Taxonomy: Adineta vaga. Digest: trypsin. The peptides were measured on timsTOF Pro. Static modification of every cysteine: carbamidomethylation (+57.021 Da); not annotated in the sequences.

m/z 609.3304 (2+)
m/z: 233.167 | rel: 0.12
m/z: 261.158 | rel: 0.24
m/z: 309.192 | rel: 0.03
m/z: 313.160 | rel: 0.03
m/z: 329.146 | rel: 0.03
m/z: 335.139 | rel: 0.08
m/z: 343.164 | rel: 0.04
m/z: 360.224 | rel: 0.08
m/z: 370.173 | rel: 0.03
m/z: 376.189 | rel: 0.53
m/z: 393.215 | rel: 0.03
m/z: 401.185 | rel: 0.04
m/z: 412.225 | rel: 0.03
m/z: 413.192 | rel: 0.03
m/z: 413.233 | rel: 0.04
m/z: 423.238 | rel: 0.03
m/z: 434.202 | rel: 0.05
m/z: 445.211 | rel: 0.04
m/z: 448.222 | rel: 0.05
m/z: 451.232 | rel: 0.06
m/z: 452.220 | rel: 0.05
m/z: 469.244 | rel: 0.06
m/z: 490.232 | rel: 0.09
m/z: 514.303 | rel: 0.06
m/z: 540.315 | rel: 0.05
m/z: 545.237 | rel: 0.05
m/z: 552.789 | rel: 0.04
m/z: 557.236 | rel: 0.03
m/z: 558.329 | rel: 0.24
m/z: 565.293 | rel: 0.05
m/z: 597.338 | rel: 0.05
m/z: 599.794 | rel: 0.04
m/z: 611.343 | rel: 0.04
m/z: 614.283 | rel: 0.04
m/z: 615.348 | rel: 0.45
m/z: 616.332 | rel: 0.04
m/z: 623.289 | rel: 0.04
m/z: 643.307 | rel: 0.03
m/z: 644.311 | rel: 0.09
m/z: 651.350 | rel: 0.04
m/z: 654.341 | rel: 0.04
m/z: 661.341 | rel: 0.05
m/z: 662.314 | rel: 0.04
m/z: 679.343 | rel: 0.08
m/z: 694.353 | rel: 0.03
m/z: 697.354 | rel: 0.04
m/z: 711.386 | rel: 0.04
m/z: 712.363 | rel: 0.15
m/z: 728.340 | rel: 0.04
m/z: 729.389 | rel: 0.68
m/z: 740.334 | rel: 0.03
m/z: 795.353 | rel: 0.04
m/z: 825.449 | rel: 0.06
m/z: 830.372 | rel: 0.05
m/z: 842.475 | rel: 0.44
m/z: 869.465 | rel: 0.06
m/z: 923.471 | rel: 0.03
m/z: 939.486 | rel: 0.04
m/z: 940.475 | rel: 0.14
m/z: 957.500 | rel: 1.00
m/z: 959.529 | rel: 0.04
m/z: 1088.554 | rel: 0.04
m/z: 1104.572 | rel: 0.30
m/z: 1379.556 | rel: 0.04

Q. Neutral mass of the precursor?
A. First m/z − 1.00728, then × 2: 1216.646 Da.

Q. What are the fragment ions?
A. 233.167: a2 | 261.158: b2 | 343.164: int(DLN) | 360.224: y3 | 370.173: int(NGPT) | 376.189: b3 | 413.233: y8-NH3 2+ | 490.232: int(FDLN) | 540.315: y5-H2O | 552.789: y10 2+ | 558.329: y5 | 597.338: y6-H2O | 615.348: y6 | 643.307: b6-NH3 | 711.386: y7-H2O | 712.363: y7-NH3 | 729.389: y7 | 825.449: y8-NH3 | 842.475: y8 | 939.486: b9-H2O | 940.475: b9-NH3 | 957.500: b9 | 1104.572: y10

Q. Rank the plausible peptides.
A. IFDLNGPTVNK
P(correct): 0.99
Also possible: none in contention